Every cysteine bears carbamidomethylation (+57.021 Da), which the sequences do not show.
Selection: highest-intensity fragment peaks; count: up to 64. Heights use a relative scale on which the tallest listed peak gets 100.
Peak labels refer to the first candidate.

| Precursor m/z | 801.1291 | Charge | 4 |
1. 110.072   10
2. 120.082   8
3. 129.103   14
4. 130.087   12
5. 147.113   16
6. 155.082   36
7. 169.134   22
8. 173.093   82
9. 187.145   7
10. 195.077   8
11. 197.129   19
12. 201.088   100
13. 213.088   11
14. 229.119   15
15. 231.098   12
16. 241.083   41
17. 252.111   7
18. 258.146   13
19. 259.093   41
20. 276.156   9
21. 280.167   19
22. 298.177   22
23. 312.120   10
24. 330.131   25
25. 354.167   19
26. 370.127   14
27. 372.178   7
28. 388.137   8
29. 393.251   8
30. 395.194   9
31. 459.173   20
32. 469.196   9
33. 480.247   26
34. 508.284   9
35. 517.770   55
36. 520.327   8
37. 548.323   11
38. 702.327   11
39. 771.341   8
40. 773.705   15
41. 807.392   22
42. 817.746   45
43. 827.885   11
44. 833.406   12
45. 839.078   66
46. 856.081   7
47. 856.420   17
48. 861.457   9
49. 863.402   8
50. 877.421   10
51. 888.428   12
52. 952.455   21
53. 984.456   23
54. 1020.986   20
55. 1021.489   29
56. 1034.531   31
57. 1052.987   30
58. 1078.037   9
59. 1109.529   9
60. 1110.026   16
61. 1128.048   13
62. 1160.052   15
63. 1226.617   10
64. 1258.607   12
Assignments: 201.09 b2+ | 173.09 a2+ | 839.08 y22+++ | 517.77 y9++ | 241.08 int EE-H2O | 259.09 int EE | 1034.53 y9+ | 1052.99 y18++ | 1021.49 y18-CH4SO++ isotope | 480.25 y4+ | 330.13 b3+ | 984.46 b9+ | 807.39 y7+ | 169.13 int PV-CO | 298.18 int PVT | 1020.99 y18-CH4SO++ | 459.17 b4+ | 354.17 int EEL-H2O | 280.17 int PVT-H2O | 197.13 int PV | 147.11 y1+ | 1110.03 y19++ isotope | 1160.05 y20++ | 229.12 int LD | 773.71 y20+++ | 129.10 y1-H2O+ | 370.13 int EEE-H2O | 258.15 y2-H2O+ | 1128.05 y20-CH4SO++ | 130.09 y1-NH3+ | 231.10 int TE | 702.33 y18+++ | 213.09 int DP | 548.32 int PVTLH | 827.89 y14++ | 877.42 y23+++ | 110.07 imm(H) | 312.12 b3-H2O+ | 395.19 y7-H2O++ | 276.16 y2+ | 1109.53 y19++ | 388.14 int EEE | 771.34 y13++ | 863.40 y15++ | 120.08 imm(F) | 252.11 int HN | 372.18 int EEL
Top candidate: AEEELDPVTLHNQALMNM[Oxidation]DARPTEGFEK (weak); or AEEELDPVTLHNQALM[Oxidation]NMDARPTEGFEK (weak)

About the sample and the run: The sample originates from Homo sapiens. The sample was digested using trypsin. How were the ions fragmented? By HCD.